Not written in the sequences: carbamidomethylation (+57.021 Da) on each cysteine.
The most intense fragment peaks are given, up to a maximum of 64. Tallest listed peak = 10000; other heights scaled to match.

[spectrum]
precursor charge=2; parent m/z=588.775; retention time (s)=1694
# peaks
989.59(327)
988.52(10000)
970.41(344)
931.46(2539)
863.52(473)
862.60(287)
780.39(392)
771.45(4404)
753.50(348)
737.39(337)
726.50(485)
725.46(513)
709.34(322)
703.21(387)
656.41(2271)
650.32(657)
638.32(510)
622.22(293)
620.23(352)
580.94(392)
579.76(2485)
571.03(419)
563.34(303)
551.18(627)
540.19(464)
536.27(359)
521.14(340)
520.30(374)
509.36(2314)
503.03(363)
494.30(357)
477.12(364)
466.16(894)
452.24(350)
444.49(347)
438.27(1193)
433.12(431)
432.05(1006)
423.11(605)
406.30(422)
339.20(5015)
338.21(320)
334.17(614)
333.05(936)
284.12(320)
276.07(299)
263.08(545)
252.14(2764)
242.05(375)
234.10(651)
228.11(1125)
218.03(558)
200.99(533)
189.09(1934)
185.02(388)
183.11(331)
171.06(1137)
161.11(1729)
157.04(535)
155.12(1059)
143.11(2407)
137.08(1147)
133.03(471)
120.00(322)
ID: STGCDFAVSPK[Label:13C(6)15N(2)]
Probability: 99%
Modified residues: a heavy SILAC label on K11
Chemical formula: C43[13C]6H77N11[15N]2O18S
Monoisotopic mass: 1175.5372 Da
Explained intensity: 71%
Bonds covered: 9 of 10
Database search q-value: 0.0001
Protein: Succinyl-CoA:3-ketoacid coenzyme A transferase 1, mitochondrial (OXCT1, P55809)
Location: 501-511
Species: Homo sapiens
Residues the ladder does not order: S1-T2
Peak assignments: 988.52 y9 | 339.20 y3 | 771.45 y7 | 252.14 y2 | 931.46 y8 | 579.76 prec-H2O++ | 509.36 y5 | 656.41 y6 | 189.09 b2 | 161.11 a2 | 438.27 y4 | 137.08 y1-H2O | 171.06 b2-H2O | 228.11 b3-H2O | 155.12 y1 | 466.16 y8++ | 650.32 b6-H2O | 234.10 y2-H2O | 218.03 a3 | 638.32 y6-H2O | 753.50 y7-H2O | 970.41 y9-H2O | 521.14 b5 | 989.59 y9 isotope | 120.00 immonium F

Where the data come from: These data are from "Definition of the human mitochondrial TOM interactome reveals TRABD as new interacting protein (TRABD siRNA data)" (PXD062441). The sample analysed here came from Homo sapiens. The sample: strain: HEK293 Flp-In T-REx; material: whole cell lysate; medium: SILAC DMEM high glucose with 10% dialyzed FBS; time: 72 h after siRNA transfection; silac mix: TRABD siRNA versus non-targeting siRNA. Protease used: trypsin. Instrument: Orbitrap Ascend, HCD. Low-resolution MS/MS; allow 0.5 m/z on fragment masses.